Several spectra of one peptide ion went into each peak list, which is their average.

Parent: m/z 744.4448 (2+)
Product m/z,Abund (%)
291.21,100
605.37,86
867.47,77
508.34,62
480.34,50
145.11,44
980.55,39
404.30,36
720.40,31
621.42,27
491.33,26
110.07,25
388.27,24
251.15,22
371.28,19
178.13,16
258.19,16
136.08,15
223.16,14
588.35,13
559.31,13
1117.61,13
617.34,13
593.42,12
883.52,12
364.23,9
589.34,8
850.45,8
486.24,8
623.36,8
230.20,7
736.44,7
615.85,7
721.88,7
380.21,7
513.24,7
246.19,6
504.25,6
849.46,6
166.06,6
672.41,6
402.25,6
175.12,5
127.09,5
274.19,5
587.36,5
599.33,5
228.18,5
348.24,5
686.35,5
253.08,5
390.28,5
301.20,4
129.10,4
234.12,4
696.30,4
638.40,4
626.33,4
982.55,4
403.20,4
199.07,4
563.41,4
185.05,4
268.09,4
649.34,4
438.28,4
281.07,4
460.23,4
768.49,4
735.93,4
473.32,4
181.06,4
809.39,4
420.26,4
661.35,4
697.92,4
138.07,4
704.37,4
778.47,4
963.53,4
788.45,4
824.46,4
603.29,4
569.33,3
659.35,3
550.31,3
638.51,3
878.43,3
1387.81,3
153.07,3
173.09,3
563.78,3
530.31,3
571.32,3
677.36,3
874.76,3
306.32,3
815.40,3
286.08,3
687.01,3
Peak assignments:
* 110.07 = immonium H
* 145.11 = cleaved tag
* 223.16 = int(IH-CO)
* 230.20 = a1
* 251.15 = int(IH)
* 258.19 = b1
* 274.19 = y1-NH3
* 291.21 = y1
* 364.23 = int(IHI)
* 371.28 = b2
* 404.30 = y2
* 473.32 = y3-H2O
* 480.34 = a3
* 491.33 = y3
* 508.34 = b3
* 513.24 = int(HIFD)
* 559.31 = y8²⁺
* 587.36 = y4-H2O
* 588.35 = y4-NH3
* 589.34 = y4-NH3 M+1
* 593.42 = a4
* 605.37 = y4
* 615.85 = y9²⁺
* 621.42 = b4
* 720.40 = y5
* 735.93 = precursor-NH3²⁺
* 768.49 = b5
* 849.46 = y6-H2O
* 850.45 = y6-NH3
* 867.47 = y6
* 883.52 = b6
* 963.53 = y7-NH3
* 980.55 = y7
* 1117.61 = y8
Rank 1: [iTRAQ4plex]-IIHIFDNSLK[iTRAQ4plex]
Posterior probability: 0.99
Not ruled out: n/a
Modified residues: an iTRAQ 4-plex tag on the N-terminus and an iTRAQ 4-plex tag on K10; Formula: C64[13C]6H114N16[15N]2O17; Monoisotopic mass: 1486.8751 Da; Order taken from the database: none

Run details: Sampled organism(s): Plasmodium falciparum. The spectra were recorded with HCD fragmentation.